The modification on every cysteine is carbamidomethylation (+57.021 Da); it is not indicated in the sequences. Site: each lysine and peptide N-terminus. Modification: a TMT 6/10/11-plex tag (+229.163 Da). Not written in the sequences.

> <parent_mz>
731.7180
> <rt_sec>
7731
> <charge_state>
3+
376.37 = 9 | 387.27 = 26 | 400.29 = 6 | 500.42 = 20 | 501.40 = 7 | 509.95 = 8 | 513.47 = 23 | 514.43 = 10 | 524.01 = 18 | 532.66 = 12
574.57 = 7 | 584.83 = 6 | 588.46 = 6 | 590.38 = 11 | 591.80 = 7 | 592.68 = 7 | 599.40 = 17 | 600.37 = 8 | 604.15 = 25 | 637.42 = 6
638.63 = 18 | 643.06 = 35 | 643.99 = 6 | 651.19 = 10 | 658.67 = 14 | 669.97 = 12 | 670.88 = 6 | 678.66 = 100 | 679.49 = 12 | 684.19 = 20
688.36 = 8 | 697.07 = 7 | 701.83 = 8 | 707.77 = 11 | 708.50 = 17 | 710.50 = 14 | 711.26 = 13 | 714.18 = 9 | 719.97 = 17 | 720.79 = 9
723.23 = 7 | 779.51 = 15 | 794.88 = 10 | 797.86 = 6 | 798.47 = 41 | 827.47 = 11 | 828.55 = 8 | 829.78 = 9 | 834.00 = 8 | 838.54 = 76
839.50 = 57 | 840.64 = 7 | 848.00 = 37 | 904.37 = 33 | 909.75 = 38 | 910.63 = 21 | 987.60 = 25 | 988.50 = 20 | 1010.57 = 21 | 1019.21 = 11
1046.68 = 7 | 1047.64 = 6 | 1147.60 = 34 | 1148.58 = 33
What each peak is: {"y3": 387.27, "y4": 500.42, "y5": 599.40, "y7": 827.47, "y8": 987.60, "y9": 1147.60, "y9^2": 574.57, "y10^2": 643.06, "y11^2": 678.66, "b2": 400.29, "b3": 513.47, "b6": 838.54, "b7": 909.75, "b8": 1046.68, "b8^2": 524.01, "b9^2": 604.15, "b10^2": 684.19, "b14^2": 904.37, "y6-H2O": 710.50, "y4 iso1": 501.40, "b3 iso1": 514.43, "y5 iso1": 600.37, "b7 iso1": 910.63}
Top candidate: GIIPLDAHCCVEVLPDR
Estimated confidence: very high, 99%
Precursor mass error: +1.7 ppm | Matched intensity: 51% | Bonds covered: 10 of 16 | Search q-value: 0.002 | Protein match: Differentially expressed in FDCP 6 homolog (DEF6, Q9H4E7) | Residues: 258-274 | Stretches of unproven order: G1-I2, P4-D6, V11-E12, P15-R17

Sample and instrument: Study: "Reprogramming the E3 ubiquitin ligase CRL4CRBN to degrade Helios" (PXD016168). The sample was prepared from Homo sapiens. The sample: run type: fraction series; strain: Jurkat; material: cells; health: T-cell acute lymphoblastic leukemia cell line; time: 4 hours; tmt channels: vehicle (DMSO) x3, ALV1 1 µM, ALV2 1 µM; fraction: 22. Protease used: trypsin. Mass spectrometer: Orbitrap Fusion Lumos. Fragmentation method: CID. The fragment scans are low resolution (about ±0.5 m/z).